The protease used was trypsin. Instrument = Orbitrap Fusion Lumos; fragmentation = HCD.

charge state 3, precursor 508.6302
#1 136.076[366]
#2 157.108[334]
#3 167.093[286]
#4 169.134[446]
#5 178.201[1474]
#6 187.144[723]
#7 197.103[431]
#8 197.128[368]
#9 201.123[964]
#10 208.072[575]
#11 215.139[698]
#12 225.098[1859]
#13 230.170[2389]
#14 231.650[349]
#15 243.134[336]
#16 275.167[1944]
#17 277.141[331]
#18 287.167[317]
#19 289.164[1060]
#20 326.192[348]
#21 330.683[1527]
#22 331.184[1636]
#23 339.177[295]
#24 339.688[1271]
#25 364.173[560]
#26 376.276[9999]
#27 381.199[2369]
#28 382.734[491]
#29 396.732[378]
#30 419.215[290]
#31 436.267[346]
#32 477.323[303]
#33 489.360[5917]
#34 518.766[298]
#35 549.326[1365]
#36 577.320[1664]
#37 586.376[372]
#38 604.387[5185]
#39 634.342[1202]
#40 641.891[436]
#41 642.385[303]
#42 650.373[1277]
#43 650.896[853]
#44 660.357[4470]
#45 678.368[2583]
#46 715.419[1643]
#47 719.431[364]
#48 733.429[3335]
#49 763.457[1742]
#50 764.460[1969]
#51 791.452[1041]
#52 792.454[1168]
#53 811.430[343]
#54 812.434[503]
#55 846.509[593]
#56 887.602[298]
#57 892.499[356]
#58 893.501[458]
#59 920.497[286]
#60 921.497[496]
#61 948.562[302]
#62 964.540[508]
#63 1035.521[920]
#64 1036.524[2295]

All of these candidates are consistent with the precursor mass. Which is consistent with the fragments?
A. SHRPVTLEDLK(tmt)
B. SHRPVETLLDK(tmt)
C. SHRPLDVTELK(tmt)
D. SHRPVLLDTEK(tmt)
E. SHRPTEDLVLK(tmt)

Answer: A

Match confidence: high, 99%
Fragment ions:
| m/z | ion |
|---|---|
| 169.134 | internal PV-CO |
| 187.144 | internal TL-CO |
| 197.103 | a2 |
| 197.128 | internal PV |
| 201.123 | internal VT |
| 215.139 | internal TL |
| 225.098 | b2 |
| 230.170 | intact tag |
| 243.134 | internal LE |
| 289.164 | b5²⁺ |
| 330.683 | b6-H2O²⁺ |
| 339.688 | b6²⁺ |
| 364.173 | b3-NH3 |
| 376.276 | y1 |
| 381.199 | b3 |
| 489.360 | y2 |
| 549.326 | a5 |
| 577.320 | b5 |
| 586.376 | y3-H2O |
| 604.387 | y3 |
| 650.373 | a6 |
| 660.357 | b6-H2O |
| 678.368 | b6 |
| 715.419 | y4-H2O |
| 733.429 | y4 |
| 763.457 | a7 |
| 791.452 | b7 |
| 846.509 | y5 |
| 892.499 | a8 |
| 920.497 | b8 |
| 1035.521 | b9 |